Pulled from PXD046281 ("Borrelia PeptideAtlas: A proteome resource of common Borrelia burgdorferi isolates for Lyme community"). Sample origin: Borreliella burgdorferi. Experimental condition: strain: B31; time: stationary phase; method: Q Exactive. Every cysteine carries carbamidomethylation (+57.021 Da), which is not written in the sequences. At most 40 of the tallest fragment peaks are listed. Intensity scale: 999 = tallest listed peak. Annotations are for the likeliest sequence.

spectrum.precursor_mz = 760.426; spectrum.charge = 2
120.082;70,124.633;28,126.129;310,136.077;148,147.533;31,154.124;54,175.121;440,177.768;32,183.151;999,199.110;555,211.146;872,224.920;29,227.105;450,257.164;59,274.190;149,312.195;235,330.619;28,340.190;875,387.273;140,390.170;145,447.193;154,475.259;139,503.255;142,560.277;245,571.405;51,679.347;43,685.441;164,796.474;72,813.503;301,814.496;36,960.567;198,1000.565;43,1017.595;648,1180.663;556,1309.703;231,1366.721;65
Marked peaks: none
Interpretation: no confident match
Observed mass: 1518.837 Da